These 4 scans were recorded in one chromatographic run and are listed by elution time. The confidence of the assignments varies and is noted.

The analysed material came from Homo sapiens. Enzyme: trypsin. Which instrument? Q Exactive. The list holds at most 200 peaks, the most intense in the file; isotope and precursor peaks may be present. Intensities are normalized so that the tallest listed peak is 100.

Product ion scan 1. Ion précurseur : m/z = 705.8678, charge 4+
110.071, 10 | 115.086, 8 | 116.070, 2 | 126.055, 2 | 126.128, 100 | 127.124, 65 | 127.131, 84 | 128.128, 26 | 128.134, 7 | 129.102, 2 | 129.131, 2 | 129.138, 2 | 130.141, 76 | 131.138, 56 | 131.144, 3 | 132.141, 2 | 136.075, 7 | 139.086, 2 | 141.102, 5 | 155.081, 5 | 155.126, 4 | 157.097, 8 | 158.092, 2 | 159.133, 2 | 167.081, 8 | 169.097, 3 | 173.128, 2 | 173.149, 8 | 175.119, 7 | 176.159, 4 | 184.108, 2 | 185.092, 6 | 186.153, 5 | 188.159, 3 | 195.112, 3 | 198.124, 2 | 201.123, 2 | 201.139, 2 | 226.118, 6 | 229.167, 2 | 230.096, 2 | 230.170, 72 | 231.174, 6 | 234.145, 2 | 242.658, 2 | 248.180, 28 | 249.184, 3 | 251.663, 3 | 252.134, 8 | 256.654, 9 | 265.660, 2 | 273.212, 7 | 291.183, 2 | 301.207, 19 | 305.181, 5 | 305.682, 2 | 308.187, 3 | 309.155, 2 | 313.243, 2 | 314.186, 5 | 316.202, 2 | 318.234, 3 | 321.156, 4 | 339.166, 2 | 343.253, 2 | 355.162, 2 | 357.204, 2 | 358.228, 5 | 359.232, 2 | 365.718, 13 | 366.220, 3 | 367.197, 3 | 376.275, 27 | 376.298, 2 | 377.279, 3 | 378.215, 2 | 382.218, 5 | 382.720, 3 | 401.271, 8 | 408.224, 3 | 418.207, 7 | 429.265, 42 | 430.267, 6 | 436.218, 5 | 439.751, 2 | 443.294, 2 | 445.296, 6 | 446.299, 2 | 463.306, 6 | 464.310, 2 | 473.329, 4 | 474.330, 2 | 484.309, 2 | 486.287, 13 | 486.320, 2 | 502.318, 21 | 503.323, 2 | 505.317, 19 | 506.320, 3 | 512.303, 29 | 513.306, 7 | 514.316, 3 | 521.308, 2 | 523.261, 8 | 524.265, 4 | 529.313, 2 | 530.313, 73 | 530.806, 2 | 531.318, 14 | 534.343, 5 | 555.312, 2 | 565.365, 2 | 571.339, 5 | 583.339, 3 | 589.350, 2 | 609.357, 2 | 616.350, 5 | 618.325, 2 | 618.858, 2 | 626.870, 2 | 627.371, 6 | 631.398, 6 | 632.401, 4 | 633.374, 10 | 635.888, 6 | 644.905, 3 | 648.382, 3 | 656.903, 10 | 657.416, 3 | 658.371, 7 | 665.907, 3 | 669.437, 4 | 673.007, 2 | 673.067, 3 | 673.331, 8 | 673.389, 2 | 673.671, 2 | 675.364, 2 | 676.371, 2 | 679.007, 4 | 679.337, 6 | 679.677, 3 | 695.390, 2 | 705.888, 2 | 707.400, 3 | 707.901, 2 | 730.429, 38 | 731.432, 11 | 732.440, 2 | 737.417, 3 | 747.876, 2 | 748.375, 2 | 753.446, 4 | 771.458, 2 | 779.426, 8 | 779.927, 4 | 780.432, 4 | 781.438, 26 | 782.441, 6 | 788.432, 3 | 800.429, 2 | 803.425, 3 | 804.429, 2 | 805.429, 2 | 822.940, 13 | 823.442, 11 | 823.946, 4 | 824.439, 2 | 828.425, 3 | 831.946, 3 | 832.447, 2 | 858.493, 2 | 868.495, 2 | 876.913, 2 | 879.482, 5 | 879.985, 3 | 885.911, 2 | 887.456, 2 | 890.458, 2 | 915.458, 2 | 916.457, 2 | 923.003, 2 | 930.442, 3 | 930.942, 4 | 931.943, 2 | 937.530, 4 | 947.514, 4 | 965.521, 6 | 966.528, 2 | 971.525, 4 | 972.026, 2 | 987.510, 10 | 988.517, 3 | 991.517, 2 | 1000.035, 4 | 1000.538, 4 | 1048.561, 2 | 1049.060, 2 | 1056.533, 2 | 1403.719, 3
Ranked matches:
1) [TMT6plex]-AQTPPGPSLSGSK[TMT6plex]S[Phospho]PC[Carbamidomethyl]PQEK[TMT6plex] - favoured
2) [TMT6plex]-AQTPPGPSLSGS[Phospho]K[TMT6plex]SPC[Carbamidomethyl]PQEK[TMT6plex] - outside chance
3) [TMT6plex]-AQTPPGPSLS[Phospho]GSK[TMT6plex]SPC[Carbamidomethyl]PQEK[TMT6plex] - outside chance
These differ only in where the modification sits.
Ions assigned, taking the likeliest candidate:
- tag reporter, 126.13
- tag reporter, 127.13
- tag reporter, 130.14
- b3, 530.31
- intact tag, 230.17
- tag reporter, 127.12
- tag reporter, 131.14
- b2, 429.27
- y4, 730.43
- b3-18, 512.30
- y1, 376.28
- tag reporter, 128.13
- b6, 781.44
- a3, 502.32
- b1, 301.21
- y2, 505.32
- b3 iso1, 531.32
- y11-98^2, 822.94
- y4^2, 365.72
- y11-98^2 iso1, 823.44
- y4 iso1, 731.43
- y6, 987.51
- y3, 633.37
- internal PS-18, 167.08
- internal PS-28, 157.10
- internal PPG, 252.13
- a2, 401.27
- y10-98^2, 779.43
- a1, 273.21
- tag reporter, 128.13
- b3-18 iso1, 513.31
- b6 iso1, 782.44
- internal PS, 185.09
- b4, 627.37
- internal PQ, 226.12
- b2 iso1, 430.27
- intact tag iso1, 231.17
- b8, 965.52
- internal SK[TMT6plex], 445.30
- y3-17, 616.35
- internal PPGPS, 436.22
- y12-98^2, 879.48
- internal PG, 155.08
- a6, 753.45
- b8-18, 947.51
- y15-98^2, 1000.04
- a8, 937.53
- y10-98^2 iso2, 780.43
- y11-98^2 iso2, 823.95
- y15-98^2 iso1, 1000.54
- y10-98^2 iso1, 779.93
- y14-98^2, 971.53
- y12-98^2 iso1, 879.99
- y3-18^2, 308.19
- y4^2 iso1, 366.22
- y6 iso1, 988.52
- y1 iso1, 377.28
- tag reporter, 131.14
- internal PP, 195.11
- y2 iso1, 506.32
- internal PGPS, 339.17
- y4-17^2, 357.20
- y14-98^2 iso1, 972.03
- y5, 890.46
- a3 iso1, 503.32
- internal SGSK[TMT6plex], 589.35
- internal PQE, 355.16
- b14-98^2, 868.50
- y8-17^2, 747.88
- b4-18, 609.36
- y8-17^2 iso1, 748.38
- b8 iso1, 966.53
- internal PQ-28, 198.12
- y13-98^2, 923.00
- y16-98^2 iso1, 1049.06
- internal SL-28, 173.13
- tag reporter, 129.13
- tag reporter iso1, 132.14
- y16-98^2, 1048.56
- y4 iso2, 732.44
- tag reporter, 129.14
- internal SK[TMT6plex] iso1, 446.30
- y7-98, 1056.53
- internal SL, 201.12

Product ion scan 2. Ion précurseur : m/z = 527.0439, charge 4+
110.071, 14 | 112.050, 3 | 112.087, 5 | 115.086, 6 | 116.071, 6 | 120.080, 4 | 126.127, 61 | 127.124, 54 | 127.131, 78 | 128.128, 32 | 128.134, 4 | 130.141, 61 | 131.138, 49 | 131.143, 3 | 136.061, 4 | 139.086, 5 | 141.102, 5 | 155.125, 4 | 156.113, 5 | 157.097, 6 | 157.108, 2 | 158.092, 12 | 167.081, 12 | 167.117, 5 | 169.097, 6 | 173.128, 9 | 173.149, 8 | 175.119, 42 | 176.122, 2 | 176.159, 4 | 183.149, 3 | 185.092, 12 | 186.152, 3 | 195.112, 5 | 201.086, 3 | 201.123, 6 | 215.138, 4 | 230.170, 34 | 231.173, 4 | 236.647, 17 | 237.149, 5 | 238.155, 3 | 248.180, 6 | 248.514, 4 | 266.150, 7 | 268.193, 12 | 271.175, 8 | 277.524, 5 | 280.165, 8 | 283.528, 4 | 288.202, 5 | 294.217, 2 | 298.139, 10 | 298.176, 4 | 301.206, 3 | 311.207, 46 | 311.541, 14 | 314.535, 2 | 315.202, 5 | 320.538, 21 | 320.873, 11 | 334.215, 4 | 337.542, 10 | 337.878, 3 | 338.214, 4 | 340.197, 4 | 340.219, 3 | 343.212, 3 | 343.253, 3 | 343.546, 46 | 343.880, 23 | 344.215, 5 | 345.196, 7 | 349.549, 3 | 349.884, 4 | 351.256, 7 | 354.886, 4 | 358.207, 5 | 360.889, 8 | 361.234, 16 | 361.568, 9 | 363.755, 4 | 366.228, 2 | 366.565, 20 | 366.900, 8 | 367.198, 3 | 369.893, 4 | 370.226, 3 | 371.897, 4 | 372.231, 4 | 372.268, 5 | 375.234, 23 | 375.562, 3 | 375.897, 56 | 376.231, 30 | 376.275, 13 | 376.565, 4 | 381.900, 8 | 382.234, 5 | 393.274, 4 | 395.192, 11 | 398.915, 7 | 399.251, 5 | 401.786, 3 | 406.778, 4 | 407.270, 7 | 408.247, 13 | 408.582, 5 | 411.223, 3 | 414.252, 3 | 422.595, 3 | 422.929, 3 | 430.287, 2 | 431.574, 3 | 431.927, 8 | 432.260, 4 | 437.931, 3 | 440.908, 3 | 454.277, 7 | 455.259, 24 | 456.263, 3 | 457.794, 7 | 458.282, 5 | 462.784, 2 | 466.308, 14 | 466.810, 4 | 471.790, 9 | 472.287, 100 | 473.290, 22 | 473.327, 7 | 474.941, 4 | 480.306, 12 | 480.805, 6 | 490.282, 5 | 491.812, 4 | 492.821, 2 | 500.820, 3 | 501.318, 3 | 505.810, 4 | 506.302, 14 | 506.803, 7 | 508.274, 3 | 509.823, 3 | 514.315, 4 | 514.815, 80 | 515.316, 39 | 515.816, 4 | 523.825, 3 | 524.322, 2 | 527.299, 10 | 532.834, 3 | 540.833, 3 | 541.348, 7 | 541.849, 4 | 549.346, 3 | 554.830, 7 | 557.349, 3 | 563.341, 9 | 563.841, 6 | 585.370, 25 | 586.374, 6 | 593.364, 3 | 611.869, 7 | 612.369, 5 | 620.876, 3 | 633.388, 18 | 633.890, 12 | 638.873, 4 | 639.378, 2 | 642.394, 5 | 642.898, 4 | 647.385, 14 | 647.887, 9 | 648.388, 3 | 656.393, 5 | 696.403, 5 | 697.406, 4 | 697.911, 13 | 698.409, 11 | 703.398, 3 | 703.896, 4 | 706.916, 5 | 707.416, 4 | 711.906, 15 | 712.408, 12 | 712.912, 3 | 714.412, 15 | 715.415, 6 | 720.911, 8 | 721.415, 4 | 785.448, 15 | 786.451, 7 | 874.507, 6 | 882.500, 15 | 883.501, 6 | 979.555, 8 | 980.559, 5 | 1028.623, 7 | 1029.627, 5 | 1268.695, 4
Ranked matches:
1) [TMT6plex]-K[TMT6plex]RSES[Phospho]PPAELPSLR - probable
2) [TMT6plex]-K[TMT6plex]RS[Phospho]ESPPAELPSLR - outside chance
These differ only in where the modification sits.
Molecular formula: C83[13C]8H156N23[15N]2O29P | Share of listed intensity explained: 60%
Ions assigned, taking the likeliest candidate:
- y4, 472.29
- b5-98^2, 514.82
- tag reporter, 127.13
- tag reporter, 130.14
- tag reporter, 126.13
- tag reporter, 127.12
- tag reporter, 131.14
- y1, 175.12
- b5-98^2 iso1, 515.32
- intact tag, 230.17
- tag reporter, 128.13
- y5, 585.37
- y4-17, 455.26
- y3, 375.23
- y4 iso1, 473.29
- b4^3, 320.54
- y4^2, 236.65
- y8, 882.50
- b9-98^2, 711.91
- y6, 714.41
- y7, 785.45
- b8-98^2, 647.39
- b4^2, 480.31
- y1-17, 158.09
- b9-98^2 iso1, 712.41
- internal PS, 185.09
- internal PS-18, 167.08
- internal PPAE, 395.19
- b4^3 iso1, 320.87
- internal PAE, 298.14
- b4-17^2, 471.79
- b8-98^2 iso1, 647.89
- b6-98^2, 563.34
- internal SL-28, 173.13
- y2-17, 271.18
- y9, 979.56
- internal LPS-18, 280.17
- y4-18, 454.28
- y7 iso1, 786.45
- internal PPA, 266.15
- b3-17^2, 407.27
- b5-98, 1028.62
- b7-98^2, 611.87
- y8 iso1, 883.50
- b4^2 iso1, 480.81
- b6-98^2 iso1, 563.84
- internal SL, 201.12
- internal PA, 169.10
- y5 iso1, 586.37
- internal PS-28, 157.10
- y6 iso1, 715.42
- Imm-R-17, 112.09
- b2^2, 372.27
- y4^2 iso1, 237.15
- y3-17, 358.21
- y9 iso1, 980.56
- b3^3, 277.52
- internal PP-28, 167.12
- b7-98^2 iso1, 612.37
- internal PA-28, 141.10
- y2, 288.20
- b5-98 iso1, 1029.63
- internal PP, 195.11
- y6-18, 696.40
- y9^2, 490.28
- tag reporter, 128.13
- b3-18^2, 406.78
- b2-17^2, 363.76
- b5-98^2 iso2, 515.82
- intact tag iso1, 231.17
- internal LPS, 298.18
- y6-18 iso1, 697.41
- y4-17 iso1, 456.26
- internal PAEL, 411.22
- b9-98^2 iso2, 712.91
- tag reporter, 131.14
- b7^3, 440.91
- internal AE, 201.09
- internal PPAEL, 508.27
- b8-98^2 iso2, 648.39
- y1-18, 157.11
- b1^2, 294.22
- y1 iso1, 176.12

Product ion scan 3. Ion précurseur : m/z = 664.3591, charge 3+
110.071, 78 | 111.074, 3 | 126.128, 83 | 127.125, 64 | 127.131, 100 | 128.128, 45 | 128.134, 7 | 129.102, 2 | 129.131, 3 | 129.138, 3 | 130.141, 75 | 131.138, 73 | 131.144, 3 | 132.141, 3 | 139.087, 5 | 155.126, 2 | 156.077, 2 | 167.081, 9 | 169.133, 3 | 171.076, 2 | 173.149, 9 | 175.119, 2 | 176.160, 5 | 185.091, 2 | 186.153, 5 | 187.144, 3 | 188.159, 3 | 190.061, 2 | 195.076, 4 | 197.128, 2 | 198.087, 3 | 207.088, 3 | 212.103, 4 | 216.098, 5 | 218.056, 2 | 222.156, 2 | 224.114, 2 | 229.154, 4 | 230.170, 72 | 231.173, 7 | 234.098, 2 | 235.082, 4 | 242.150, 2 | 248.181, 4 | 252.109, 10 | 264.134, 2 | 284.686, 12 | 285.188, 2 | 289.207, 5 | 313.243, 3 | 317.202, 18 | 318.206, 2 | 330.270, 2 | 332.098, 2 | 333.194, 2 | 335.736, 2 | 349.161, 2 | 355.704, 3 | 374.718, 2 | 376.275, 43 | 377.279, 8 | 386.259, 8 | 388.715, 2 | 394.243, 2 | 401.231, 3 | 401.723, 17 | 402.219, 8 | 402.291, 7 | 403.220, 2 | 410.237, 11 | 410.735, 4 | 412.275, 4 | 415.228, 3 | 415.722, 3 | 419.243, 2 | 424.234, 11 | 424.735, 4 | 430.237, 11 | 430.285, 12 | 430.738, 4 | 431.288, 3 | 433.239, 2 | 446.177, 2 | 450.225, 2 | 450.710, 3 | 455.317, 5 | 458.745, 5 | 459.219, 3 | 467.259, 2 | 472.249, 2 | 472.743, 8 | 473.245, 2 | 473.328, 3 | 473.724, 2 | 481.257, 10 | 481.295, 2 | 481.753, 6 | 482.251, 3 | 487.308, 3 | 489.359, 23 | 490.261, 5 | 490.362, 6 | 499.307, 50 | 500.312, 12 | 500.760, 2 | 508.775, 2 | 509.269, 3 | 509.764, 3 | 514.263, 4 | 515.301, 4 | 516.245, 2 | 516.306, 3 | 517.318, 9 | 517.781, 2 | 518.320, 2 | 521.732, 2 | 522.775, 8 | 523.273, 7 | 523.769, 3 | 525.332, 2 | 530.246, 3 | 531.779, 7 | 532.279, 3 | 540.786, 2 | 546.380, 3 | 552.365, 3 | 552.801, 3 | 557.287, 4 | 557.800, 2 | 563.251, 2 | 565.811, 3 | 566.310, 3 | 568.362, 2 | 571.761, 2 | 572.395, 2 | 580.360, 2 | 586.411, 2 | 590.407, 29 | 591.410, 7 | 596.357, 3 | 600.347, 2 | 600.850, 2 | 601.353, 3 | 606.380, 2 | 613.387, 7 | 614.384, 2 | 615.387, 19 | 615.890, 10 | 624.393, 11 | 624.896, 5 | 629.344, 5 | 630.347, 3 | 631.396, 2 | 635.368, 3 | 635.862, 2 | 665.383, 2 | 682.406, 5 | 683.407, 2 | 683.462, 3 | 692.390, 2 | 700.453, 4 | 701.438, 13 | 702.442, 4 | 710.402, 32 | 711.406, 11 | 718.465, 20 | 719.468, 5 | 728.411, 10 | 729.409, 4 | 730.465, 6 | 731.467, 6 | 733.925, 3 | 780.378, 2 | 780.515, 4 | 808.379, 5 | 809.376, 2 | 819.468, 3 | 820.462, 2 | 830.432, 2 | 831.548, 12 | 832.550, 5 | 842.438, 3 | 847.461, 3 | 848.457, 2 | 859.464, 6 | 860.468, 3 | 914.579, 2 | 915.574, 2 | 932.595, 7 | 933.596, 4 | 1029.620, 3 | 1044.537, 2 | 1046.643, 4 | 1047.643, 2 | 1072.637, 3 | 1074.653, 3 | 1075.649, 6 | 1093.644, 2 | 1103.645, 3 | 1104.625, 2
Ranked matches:
1) [TMT6plex]-SLS[Phospho]PNHNTLQTLK[TMT6plex] - probable
Molecular formula: C78[13C]8H146N21[15N]2O28P | Share of listed intensity explained: 68%
Ions assigned:
- tag reporter, 127.13
- tag reporter, 126.13
- Imm-H, 110.07
- tag reporter, 130.14
- tag reporter, 131.14
- intact tag, 230.17
- tag reporter, 127.13
- b3-98, 499.31
- tag reporter, 128.13
- y1, 376.28
- b5-98, 710.40
- y3, 590.41
- y2, 489.36
- y4, 718.47
- b1, 317.20
- y4-17, 701.44
- b2, 430.29
- b3-98 iso1, 500.31
- y5, 831.55
- b5-98 iso1, 711.41
- b6-98^2, 424.23
- b7-98^2, 481.26
- internal NH, 252.11
- y1 iso1, 377.28
- a2, 402.29
- tag reporter, 128.13
- b8-98^2, 531.78
- y3 iso1, 591.41
- intact tag iso1, 231.17
- y6, 932.60
- y2 iso1, 490.36
- y4 iso1, 719.47
- b5, 808.38
- a1, 289.21
- y5 iso1, 832.55
- internal NT, 216.10
- internal PN, 212.10
- y7, 1046.64
- b2-18, 412.28
- y6 iso1, 933.60
- y4-17 iso1, 702.44
- y4-18, 700.45
- b6-98^2 iso1, 424.74
- b7^2, 530.25
- b6-98, 847.46
- Imm-H iso1, 111.07
- tag reporter, 131.14
- b8-98^2 iso1, 532.28
- internal NT-18, 198.09
- tag reporter iso1, 132.14
- y7-17, 1029.62
- tag reporter, 129.13
- b4-98, 596.36
- tag reporter, 129.14
- b2 iso1, 431.29
- b8-18^2, 571.76
- b1 iso1, 318.21
- y7 iso1, 1047.64
- b7-17^2, 521.73
- b5 iso1, 809.38
- y6-17, 915.57
- y6-18, 914.58
- internal PNH, 349.16
- y3-18, 572.40
- internal NH-28, 224.11
- b6-98 iso1, 848.46
- internal LQ, 242.15

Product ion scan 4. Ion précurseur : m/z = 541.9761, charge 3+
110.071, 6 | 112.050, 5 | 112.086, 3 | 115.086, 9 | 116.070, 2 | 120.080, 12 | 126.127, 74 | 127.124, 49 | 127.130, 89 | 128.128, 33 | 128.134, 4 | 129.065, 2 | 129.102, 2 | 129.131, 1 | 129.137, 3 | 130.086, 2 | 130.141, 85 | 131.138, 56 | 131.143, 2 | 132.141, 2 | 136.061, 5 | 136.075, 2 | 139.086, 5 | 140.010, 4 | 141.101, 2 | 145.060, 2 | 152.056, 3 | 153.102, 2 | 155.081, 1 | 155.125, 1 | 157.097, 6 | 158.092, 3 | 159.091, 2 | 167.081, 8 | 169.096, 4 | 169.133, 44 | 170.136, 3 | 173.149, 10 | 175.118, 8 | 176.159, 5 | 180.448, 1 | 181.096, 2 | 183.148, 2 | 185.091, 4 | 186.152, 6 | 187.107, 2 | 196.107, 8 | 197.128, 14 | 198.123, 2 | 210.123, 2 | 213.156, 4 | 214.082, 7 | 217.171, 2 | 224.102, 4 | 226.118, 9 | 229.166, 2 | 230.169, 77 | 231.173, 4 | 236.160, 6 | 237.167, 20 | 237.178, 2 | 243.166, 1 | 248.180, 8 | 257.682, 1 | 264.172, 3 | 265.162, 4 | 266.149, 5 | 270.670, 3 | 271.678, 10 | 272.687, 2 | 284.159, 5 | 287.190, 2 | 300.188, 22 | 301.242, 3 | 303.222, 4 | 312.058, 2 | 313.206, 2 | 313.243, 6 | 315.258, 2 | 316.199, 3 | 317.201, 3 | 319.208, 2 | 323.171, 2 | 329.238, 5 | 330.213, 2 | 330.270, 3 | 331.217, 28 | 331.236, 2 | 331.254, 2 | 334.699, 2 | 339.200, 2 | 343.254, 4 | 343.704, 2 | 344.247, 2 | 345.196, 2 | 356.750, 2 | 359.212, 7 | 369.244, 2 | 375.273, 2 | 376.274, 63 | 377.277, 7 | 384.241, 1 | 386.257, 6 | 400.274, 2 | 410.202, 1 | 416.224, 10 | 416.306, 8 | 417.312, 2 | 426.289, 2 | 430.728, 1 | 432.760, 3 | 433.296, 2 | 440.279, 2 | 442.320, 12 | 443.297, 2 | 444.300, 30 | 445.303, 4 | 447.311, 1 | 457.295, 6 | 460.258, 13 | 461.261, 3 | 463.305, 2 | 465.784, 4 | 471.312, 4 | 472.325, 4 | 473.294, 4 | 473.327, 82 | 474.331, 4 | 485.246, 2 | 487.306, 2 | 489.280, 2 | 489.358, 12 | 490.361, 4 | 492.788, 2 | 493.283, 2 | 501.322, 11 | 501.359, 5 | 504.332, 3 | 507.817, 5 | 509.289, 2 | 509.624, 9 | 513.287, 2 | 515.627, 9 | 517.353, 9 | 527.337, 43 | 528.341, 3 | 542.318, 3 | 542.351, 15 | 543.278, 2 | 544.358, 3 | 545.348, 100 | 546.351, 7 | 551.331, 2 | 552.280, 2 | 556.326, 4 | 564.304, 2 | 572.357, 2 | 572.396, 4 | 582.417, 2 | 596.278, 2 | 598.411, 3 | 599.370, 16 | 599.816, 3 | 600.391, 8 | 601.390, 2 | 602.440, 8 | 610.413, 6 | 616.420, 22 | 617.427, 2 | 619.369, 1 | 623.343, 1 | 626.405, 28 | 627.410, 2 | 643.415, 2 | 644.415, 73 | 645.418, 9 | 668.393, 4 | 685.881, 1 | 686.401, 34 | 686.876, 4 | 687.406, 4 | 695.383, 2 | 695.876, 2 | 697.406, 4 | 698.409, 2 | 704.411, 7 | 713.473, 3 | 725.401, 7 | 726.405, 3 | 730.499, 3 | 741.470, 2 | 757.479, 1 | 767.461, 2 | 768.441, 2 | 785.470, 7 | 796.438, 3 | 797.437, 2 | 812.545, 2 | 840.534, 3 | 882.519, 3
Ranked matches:
1) [TMT6plex]-TITVPVSGS[Phospho]PK[TMT6plex] - secure
Molecular formula: C64[13C]8H125N14[15N]2O23P | Share of listed intensity explained: 69%
Ions assigned:
- b3, 545.35
- tag reporter, 127.13
- tag reporter, 130.14
- y2, 473.33
- intact tag, 230.17
- tag reporter, 126.13
- b4, 644.42
- y1, 376.27
- tag reporter, 131.14
- tag reporter, 127.12
- internal VP-28, 169.13
- b3-18, 527.34
- y5-98, 686.40
- tag reporter, 128.13
- b2, 444.30
- b1, 331.22
- b4-18, 626.41
- y4-98^2, 300.19
- a4, 616.42
- y2^2, 237.17
- y4-98, 599.37
- internal VP, 197.13
- y3-98^2, 271.68
- b4 iso1, 645.42
- a3, 517.35
- a2, 416.31
- b3 iso1, 546.35
- y6-98, 785.47
- y1 iso1, 377.28
- internal PVS-18, 266.15
- internal PVS, 284.16
- y2 iso1, 474.33
- a1, 303.22
- internal VS-18, 169.10
- intact tag iso1, 231.17
- tag reporter, 128.13
- b2 iso1, 445.30
- y5-98 iso1, 687.41
- tag reporter, 129.14
- b3-18 iso1, 528.34
- b6, 840.53
- a5, 713.47
- y7-98, 882.52
- internal VP-28 iso1, 170.14
- internal SG, 145.06
- b4-18 iso1, 627.41
- internal VS, 187.11
- y5-98^2, 343.70
- tag reporter iso1, 132.14
- internal SGS[Phospho], 312.06
- a6, 812.55
- b2-18, 426.29
- b5, 741.47
- tag reporter, 131.14
- a2 iso1, 417.31
- a4 iso1, 617.43
- tag reporter, 129.13